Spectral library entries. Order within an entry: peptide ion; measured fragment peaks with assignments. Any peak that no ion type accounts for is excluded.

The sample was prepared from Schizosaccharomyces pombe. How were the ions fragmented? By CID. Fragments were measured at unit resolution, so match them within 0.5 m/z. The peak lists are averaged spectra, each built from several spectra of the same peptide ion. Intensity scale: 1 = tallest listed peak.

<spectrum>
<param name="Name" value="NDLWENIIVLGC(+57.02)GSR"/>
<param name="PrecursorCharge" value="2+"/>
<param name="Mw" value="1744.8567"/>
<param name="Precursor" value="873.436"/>
<productMz>319.10 343.10 479.20 529.30 536.20 649.30 702.50 744.30 748.40 861.50 981.50 1088.60 1097.60 1098.60 1193.60 1210.60 1211.40 1217.50 1403.70</productMz>
<intensity>0.072 0.054 0.150 0.104 1.000 0.767 0.100 0.149 0.631 0.713 0.140 0.185 0.502 0.170 0.216 0.566 0.057 0.171 0.160</intensity>
<label>"y3" "b3" "y4" "b4" "y5" "y6" "y12^2+" "a6" "y7" "y8" "b8-17" "y10" "b9" "b9 M+1" "b10-17" "b10" "b10 M+1" "y11" "y12"</label>
</spectrum>
Conf.: very high

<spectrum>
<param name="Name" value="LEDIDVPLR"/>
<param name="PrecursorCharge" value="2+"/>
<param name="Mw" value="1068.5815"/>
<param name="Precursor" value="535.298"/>
<productMz>215.20 243.10 358.30 385.40 386.40 471.20 472.40 484.30 485.20 526.30 568.30 586.40 599.40 600.30 657.40 685.40 686.40 712.60 827.50 828.50 895.40</productMz>
<intensity>0.095 0.201 0.189 0.492 0.035 0.174 0.025 0.275 0.025 0.243 0.035 0.152 0.612 0.084 0.044 0.296 0.023 0.148 1.000 0.129 0.023</intensity>
<label>"a2" "b2" "b3" "y3" "y3 M+1" "b4" "b4 M+1" "y4" "y4 M+1" "p-18^2+" "b5-18" "b5" "y5" "y5 M+1" "a6" "b6" "b6 M+1" "y6" "y7" "y7 M+1" "b8"</label>
</spectrum>
Conf.: very high

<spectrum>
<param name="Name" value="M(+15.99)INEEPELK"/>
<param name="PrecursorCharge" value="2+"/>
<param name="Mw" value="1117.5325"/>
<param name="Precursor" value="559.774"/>
<productMz>233.20 260.20 261.20 375.30 486.30 487.30 504.20 505.30 550.70 615.30 633.30 744.40 745.50 841.30 858.40 972.50</productMz>
<intensity>0.236 0.135 0.148 0.069 0.552 0.149 0.178 0.066 0.714 0.248 0.208 0.201 0.062 0.082 1.000 0.116</intensity>
<label>"a2" "y2" "b2" "b3" "y4" "y4 M+1" "b4" "b4 M+1" "p-18^2+" "y5 or b5-18" "b5" "y6" "y6 M+1" "b7-18" "y7" "b8"</label>
</spectrum>
Conf.: very high